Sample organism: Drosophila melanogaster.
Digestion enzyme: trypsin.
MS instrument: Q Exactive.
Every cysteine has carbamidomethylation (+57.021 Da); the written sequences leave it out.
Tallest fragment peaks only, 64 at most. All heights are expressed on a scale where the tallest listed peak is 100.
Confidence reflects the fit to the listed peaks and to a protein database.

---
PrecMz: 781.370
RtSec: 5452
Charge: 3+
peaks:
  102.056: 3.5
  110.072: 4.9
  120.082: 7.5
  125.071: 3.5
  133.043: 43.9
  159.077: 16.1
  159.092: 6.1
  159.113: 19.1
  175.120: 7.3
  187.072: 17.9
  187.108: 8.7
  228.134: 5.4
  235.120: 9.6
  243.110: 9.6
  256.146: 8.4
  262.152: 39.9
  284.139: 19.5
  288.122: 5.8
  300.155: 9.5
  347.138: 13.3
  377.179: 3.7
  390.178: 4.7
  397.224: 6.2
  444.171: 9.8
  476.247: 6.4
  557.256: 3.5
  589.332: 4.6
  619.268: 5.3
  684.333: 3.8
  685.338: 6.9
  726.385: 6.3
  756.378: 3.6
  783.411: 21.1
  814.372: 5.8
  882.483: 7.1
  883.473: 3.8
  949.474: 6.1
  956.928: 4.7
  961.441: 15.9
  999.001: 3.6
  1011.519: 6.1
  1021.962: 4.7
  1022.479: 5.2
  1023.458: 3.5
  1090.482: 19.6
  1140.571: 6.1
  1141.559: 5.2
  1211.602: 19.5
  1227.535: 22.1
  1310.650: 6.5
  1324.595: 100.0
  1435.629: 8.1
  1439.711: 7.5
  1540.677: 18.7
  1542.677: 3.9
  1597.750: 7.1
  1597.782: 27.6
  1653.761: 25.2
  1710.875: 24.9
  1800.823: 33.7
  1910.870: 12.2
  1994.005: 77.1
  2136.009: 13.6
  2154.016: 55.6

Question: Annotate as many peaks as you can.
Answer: 175.120: y1+ +R, 685.338: y5+, 814.372: y6+ +E, 961.441: y7+ +F, 1090.482: y8+ +E, 1227.535: y9+ +H, 1324.595: y10+ +P, 1540.677: y12+ +SE, 1653.761: y13+ +L, 1800.823: y14+ +F, 1021.962: y16++ +NQ, 187.072: b2+ +DA, 300.155: b3+ +L, 1435.629: y11-H2O+, 1910.870: y15-H2O+, 159.077: a2+, 390.178: int NQF, 102.056: immonium E, 110.072: immonium H, 120.082: immonium F

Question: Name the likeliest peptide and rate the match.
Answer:
1) DALNQFLSEPHEFEEYFAR, 0.90
Likely also present: SVCPWLSAEVAEEVGHIVDSR [z=3] - 187.108: b2+, 262.152: y2+, 347.138: b3+, 377.179: y3+, 476.247: y4+, 589.332: y5+, 726.385: y6+, 783.411: y7+, 882.483: y8+, 1011.519: y9+, 1140.571: y10+, 1211.602: y11+, 1439.711: y13+, 1597.782: y15+, 1710.875: y16+, 1994.005: y18+, 2154.016: y19+